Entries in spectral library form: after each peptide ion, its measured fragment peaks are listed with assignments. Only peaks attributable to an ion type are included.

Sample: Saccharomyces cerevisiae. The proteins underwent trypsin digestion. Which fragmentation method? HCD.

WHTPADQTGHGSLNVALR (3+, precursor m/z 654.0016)
110.072,498 (imm(H))
159.092,244 (imm(W))
167.093,31 (internal-GH-CO)
171.114,49 (internal-VA)
175.120,229 (y1)
195.089,178 (internal-GH)
239.115,185 (internal-HT)
271.175,31 (y2-NH3)
284.127,62 (internal-PAD)
288.205,52 (y2)
296.152,67 (a2)
324.147,999 (b2)
359.243,69 (y3)
407.180,34 (b3-H2O)
412.187,35 (internal-PADQ)
425.194,163 (b3)
458.310,49 (y4)
483.783,95 (y9²⁺)
512.294,54 (y10²⁺)
572.361,131 (y5)
591.974,49 (y17³⁺)
617.839,93 (y12-H2O²⁺)
618.335,127 (y12-NH3²⁺)
626.851,36 (y12²⁺)
648.326,247 (precursor-NH3³⁺)
684.363,113 (y13²⁺)
685.450,46 (y6)
690.304,46 (b6-H2O)
719.875,51 (y14²⁺)
759.403,141 (y15-H2O²⁺)
768.405,654 (y15²⁺)
772.476,134 (y7)
809.927,111 (y16-H2O²⁺)
818.927,350 (y16²⁺)
829.495,606 (y8)
966.564,174 (y9)
977.422,49 (b9-NH3)
1023.579,209 (y10)
1124.629,140 (y11)
1367.720,48 (y13)
Chance of being right: 99%

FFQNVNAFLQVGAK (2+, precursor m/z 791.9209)
101.072,787 (imm(Q))
120.081,999 (imm(F))
129.102,278 (y1-H2O)
147.115,257 (y1)
267.151,287 (a2)
374.243,236 (y4)
423.210,195 (b3)
537.249,206 (b4)
615.385,269 (y6)
833.497,239 (y8)
947.540,426 (y9)
Chance of being right: 90%

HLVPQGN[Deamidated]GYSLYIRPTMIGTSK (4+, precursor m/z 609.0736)
101.072,164 (imm(Q))
110.072,392 (imm(H))
129.103,274 (y1-H2O)
130.087,92 (y1-NH3)
136.076,999 (imm(Y))
147.113,274 (y1)
223.157,69 (a2)
234.146,168 (y2)
251.151,288 (b2)
332.210,294 (b3-H2O)
350.220,633 (b3)
392.217,118 (y4)
575.338,67 (b5)
632.354,64 (b6)
633.852,190 (y11²⁺)
634.353,196 (y11²⁺ isotope)
690.393,177 (y12²⁺)
724.913,68 (y13-H2O²⁺)
733.910,357 (y13²⁺)
800.420,53 (b14²⁺)
804.408,104 (b8)
815.439,98 (y14²⁺)
834.443,66 (y8)
843.954,151 (y15²⁺)
929.980,135 (y17²⁺)
990.552,72 (y9)
Chance of being right: 98%